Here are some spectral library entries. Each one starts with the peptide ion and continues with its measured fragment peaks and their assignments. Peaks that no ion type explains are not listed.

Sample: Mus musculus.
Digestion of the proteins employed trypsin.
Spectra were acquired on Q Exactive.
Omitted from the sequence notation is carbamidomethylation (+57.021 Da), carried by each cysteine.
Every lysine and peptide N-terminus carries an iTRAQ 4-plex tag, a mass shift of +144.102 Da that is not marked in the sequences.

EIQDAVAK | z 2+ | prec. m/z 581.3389
291.215,100.0 (y1)
145.108,69.6 (whole tag)
362.252,59.9 (y2)
274.152,58.8 (b1)
647.385,39.2 (y5)
532.358,31.6 (y4)
630.321,31.3 (b4)
246.157,29.5 (a1)
515.294,27.4 (b3)
888.528,19.8 (y7)
701.359,15.3 (b5)
387.236,15.2 (b2)
572.829,13.4 (precursor-NH3^2)
461.320,13.2 (y3)
775.444,10.0 (y6)
572.334,8.2 (precursor-H2O^2)
315.130,7.4 (internal QDA)
757.427,7.3 (y6-H2O)
369.224,7.1 (b2-H2O)
487.300,6.8 (a3)
Probability correct: 99%

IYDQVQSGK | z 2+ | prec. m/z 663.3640
291.215,100.0 (y1)
435.268,81.8 (y3)
145.108,76.2 (whole tag)
536.284,69.9 (b3)
348.236,49.7 (y2)
546.300,43.8 (y4-NH3)
563.327,37.3 (y4)
1068.544,30.1 (y8)
258.193,29.6 (b1)
773.428,25.2 (y6-NH3)
790.455,22.4 (y6)
905.481,21.1 (y7)
230.198,18.9 (a1)
136.076,18.6 (immonium Y)
545.317,17.4 (y4-H2O)
407.156,16.0 (internal YDQ)
763.410,12.8 (b5)
244.093,12.0 (internal DQ)
421.257,7.9 (b2)
772.443,7.3 (y6-H2O)
417.258,6.3 (y3-H2O)
101.071,5.3 (immonium Q)
228.134,4.7 (internal QV)
343.161,4.4 (internal DQV)
1051.518,4.3 (y8-NH3)
506.225,4.3 (internal YDQV)
Probability correct: 90%